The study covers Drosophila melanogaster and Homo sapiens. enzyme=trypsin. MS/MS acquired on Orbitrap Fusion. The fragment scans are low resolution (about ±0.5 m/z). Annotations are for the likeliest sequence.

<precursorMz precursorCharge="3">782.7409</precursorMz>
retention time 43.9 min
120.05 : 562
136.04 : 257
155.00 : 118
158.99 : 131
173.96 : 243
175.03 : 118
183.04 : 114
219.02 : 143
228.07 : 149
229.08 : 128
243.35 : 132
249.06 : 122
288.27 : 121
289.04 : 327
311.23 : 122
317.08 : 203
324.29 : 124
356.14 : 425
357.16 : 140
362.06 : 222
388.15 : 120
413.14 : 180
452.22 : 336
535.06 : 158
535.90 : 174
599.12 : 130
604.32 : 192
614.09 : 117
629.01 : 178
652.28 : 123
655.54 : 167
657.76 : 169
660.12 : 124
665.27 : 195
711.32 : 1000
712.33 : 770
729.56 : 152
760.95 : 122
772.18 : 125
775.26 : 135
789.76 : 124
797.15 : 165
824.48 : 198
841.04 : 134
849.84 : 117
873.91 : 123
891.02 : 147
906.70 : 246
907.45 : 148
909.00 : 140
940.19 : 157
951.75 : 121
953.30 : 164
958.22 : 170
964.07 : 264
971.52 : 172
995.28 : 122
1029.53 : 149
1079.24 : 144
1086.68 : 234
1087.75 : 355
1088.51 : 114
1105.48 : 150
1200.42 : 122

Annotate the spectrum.
317.08	y3 +GIK
158.99	y3^2
388.15	y4 +A
711.32	y7 +PLI
356.14	y7^2
824.48	y8 +L
971.52	y9 +F
665.27	y12^2 +KND
849.84	y15^2 +EQL
906.70	y16^2 +L
964.07	y17^2 +D
1029.53	y18^2 +M
173.96	b1 +(+42.01)-M
289.04	b2 +D
535.06	b4 +MD
841.04	y15-H2O^2
120.05	immonium F

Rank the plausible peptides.
  (+42.01)-MDMDLEQLKNDFLPLIAGIK [99%]